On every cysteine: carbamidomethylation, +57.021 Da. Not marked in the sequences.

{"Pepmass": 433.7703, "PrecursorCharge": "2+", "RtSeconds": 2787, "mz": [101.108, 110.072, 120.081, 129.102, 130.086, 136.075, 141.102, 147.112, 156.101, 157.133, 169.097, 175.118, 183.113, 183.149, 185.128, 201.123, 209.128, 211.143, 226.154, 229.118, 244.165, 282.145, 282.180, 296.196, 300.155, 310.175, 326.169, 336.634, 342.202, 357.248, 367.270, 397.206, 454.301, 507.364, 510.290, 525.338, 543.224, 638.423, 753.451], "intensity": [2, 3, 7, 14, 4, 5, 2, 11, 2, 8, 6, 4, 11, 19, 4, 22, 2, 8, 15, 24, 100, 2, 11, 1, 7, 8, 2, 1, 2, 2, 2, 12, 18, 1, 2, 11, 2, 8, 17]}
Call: IDIAPIPK
Confidence in the match: 0.99
Calculated monoisotopic mass: 865.5273 Da | Mass error: -1.4 ppm | Matched intensity: 86% | Bond coverage: 7 of 7 | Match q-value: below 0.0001 | Protein match: Ion-translocating oxidoreductase complex subunit A (rnfA, A0AA87NRS7) | Location: 157-164 | Neutral mass: 865.526 Da | Order not fixed by the main ion series: none
What each peak is: 244.17 = y2 | 229.12 = b2 | 201.12 = a2 | 183.15 = int. PI-CO | 454.30 = y4 | 753.45 = y7 | 226.15 = y2-H2O | 129.10 = y1-H2O | 397.21 = int. DIAP | 282.18 = int. IAP | 525.34 = y5 | 147.11 = y1 | 211.14 = int. PI | 638.42 = y6 | 157.13 = int. IA-CO | 300.16 = int. DIA | 169.10 = int. AP | 130.09 = y1-NH3 | 185.13 = int. IA | 141.10 = int. AP-CO | 342.20 = b3 | 510.29 = b5 | 357.25 = y3 | 101.11 = Imm-K

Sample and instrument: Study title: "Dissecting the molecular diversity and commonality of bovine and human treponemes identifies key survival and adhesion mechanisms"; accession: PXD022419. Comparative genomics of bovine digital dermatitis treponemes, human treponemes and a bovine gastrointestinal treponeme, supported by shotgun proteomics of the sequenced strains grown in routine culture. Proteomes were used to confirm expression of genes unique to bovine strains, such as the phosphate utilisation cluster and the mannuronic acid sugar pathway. Experimental condition: material: cell pellet. Protease for the digest: trypsin. The mass spectrometer was Q Exactive.